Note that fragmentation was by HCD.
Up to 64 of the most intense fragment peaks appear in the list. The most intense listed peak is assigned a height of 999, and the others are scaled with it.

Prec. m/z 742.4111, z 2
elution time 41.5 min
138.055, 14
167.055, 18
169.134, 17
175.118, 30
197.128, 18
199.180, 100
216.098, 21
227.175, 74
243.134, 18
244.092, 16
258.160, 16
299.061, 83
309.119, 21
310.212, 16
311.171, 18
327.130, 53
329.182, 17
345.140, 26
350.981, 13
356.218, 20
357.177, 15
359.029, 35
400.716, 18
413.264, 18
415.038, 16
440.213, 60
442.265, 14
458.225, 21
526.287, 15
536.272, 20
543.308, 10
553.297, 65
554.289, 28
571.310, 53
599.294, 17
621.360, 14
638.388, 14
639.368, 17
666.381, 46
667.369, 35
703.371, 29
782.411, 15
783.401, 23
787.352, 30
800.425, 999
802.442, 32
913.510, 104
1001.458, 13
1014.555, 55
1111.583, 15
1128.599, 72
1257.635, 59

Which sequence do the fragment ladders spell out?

The precursor ion (m/z 742.4111, charge 2+) has a neutral mass of 1482.808 Da.

From a start of water plus a proton (19.018), the y ions read from the C-terminal end:
y1 175.118: +156.100 = R
y 703.371: +528.253 = an unread stretch
y 800.425: +97.054 = P
y 913.510: +113.085 = L/I
y 1014.555: +101.045 = T
y 1128.599: +114.044 = N
y 1257.635: +129.036 = E
Last y ion to whole peptide (MH+): 226.18 = a mass that would fit L/I + L/I

b series, N-terminal end first, starting from the mass of a proton (1.007):
b2 227.175: +226.168 = a mass that would fit L/I + L/I
b3 356.218: +129.043 = E
b5 571.310: +215.092 = a gap, perhaps N + T, or Q + S

These steps get as far as <gap 226.168>ENTLP<gap 528.253>R, leaving the gaps open. I and L are not distinguished.

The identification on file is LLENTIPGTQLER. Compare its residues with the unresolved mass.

226.168 = LL (calculated 226.168)
528.253 = GTQLE (calculated 528.254)
Calculated mass 1482.804 Da; observed 1482.808 Da.

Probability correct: 99%
Assigned peaks:
- 175.12: y1 +R
- 703.37: y6
- 800.43: y7 +P
- 400.72: y7^2
- 913.51: y8 +I
- 1014.56: y9 +T
- 1128.60: y10 +N
- 1257.64: y11 +E
- 227.18: b2 +LL
- 356.22: b3 +E
- 571.31: b5 +NT
- 782.41: y7-18
- 783.40: y7-17
- 1111.58: y10-17
- 553.30: b5-18
- 666.38: b6-18
- 667.37: b6-17
- 199.18: a2
- 216.10: internal NT
- 243.13: internal LE
- 244.09: internal EN
- 311.17: internal NTI-18
- 327.13: internal ENT-18
- 329.18: internal NTI
- 345.14: internal ENT
- 357.18: internal LEN
- 458.23: internal LENT